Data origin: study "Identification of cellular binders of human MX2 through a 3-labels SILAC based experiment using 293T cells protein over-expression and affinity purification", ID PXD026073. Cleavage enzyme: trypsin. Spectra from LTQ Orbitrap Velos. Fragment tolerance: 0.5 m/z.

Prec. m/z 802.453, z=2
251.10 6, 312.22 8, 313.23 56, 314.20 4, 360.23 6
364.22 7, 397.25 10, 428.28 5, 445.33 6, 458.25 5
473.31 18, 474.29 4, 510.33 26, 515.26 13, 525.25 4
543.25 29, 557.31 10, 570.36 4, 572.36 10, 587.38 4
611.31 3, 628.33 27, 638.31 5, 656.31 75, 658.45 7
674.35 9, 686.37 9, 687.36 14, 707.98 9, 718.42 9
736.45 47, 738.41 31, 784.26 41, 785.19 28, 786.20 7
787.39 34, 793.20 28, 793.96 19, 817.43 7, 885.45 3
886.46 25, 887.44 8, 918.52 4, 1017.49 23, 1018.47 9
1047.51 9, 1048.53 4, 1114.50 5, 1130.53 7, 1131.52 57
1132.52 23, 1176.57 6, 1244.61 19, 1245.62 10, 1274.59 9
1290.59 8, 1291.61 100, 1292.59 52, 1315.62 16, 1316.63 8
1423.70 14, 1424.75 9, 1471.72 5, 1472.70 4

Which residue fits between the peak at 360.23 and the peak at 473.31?
Gap 113.08: leucine or isoleucine (L/I), residue mass 113.08.

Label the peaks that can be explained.
313.23: y2, 428.28: y3, 557.31: y4, 686.37: y5, 787.39: y6, 886.46: y7, 1017.49: y8, 1131.52: y9, 1244.61: y10, 1315.62: y11, 658.45: y11^2, 707.98: y12^2, 1471.72: y13, 736.45: y13^2, 360.23: b4, 473.31: b5, 587.38: b6, 718.42: b7, 817.43: b8, 918.52: b9, 1047.51: b10, 1176.57: b11, 1291.61: b12, 1423.70: b13, 1114.50: y9-17, 570.36: b6-17, 1274.59: b12-17, 445.33: a5, 793.20: parent-18^2, 474.29: b5 isotope, 887.44: y7 isotope, 1018.47: y8 isotope, 1048.53: b10 isotope, 1132.52: y9 isotope, 1245.62: y10 isotope, 1292.59: b12 isotope, 1316.63: y11 isotope, 1424.75: b13 isotope, 1472.70: y13 isotope

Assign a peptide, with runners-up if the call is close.
K(+4)GVAINMVTEEDK(+4)R(+6) [high]

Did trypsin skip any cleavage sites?
Count: 0.